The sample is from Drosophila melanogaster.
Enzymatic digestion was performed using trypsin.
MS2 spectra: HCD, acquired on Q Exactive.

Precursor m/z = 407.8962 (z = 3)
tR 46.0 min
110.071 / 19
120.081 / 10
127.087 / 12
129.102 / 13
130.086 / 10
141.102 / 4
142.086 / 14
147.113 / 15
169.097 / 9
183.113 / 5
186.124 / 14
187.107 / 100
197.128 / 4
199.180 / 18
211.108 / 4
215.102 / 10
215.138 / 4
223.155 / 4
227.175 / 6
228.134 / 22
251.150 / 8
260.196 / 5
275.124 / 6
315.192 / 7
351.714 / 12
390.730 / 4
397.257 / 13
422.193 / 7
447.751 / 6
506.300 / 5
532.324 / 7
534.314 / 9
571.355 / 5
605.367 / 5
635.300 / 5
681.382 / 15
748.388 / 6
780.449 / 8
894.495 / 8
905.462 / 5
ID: DVINVFHHIK
Certainty: very high
Theoretical neutral mass: 1220.6666 Da; Precursor error: +0.1 ppm; Neutral mass: 1220.667 Da
Peak assignments: 110.07 [imm H] | 120.08 [imm F] | 129.10 [y1-H2O+] | 130.09 [y1-NH3+] | 147.11 [y1+] | 187.11 [a2+] | 215.10 [b2+] | 223.16 [internal-HI-CO] | 228.13 [internal-IN] | 251.15 [internal-HI] | 260.20 [y2+] | 275.12 [internal-HH] | 390.73 [y6++] | 397.26 [y3+] | 422.19 [internal-FHH] | 447.75 [y7++] | 534.31 [y4+] | 681.38 [y5+] | 780.45 [y6+] | 894.50 [y7+]